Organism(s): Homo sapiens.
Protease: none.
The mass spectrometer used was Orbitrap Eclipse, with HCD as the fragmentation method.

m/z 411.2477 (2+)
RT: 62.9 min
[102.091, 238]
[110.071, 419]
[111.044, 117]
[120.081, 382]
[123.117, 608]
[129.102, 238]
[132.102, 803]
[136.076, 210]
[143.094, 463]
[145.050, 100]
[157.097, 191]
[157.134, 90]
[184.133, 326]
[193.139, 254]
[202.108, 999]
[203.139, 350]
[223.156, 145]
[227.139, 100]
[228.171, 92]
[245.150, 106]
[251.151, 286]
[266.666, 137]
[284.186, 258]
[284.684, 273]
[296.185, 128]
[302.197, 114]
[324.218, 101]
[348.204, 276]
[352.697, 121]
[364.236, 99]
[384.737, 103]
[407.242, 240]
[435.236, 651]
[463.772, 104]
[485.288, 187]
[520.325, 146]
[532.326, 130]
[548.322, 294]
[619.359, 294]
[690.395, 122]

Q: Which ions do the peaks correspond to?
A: 110.071 is H immonium, 132.102 is y1, 157.097 is a2, 203.139 is y2, 348.204 is int. PLH, 364.236 is int. LHI, 407.242 is a4, 435.236 is b4, 520.325 is a5, 532.326 is int. PLHIA, 548.322 is b5, 619.359 is b6, 690.395 is b7

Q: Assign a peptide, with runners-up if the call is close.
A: SPLHIAAL [probable, 85%] or HIIPASAI [outside chance, 10%]

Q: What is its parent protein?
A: Protein fem-1 homolog C (FEM1C, Q96JP0), residues 530 to 537.

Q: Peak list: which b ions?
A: b4, b5, b6 and b7.

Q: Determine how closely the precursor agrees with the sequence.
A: Error +0.2 ppm vs. calculated m/z 411.2476.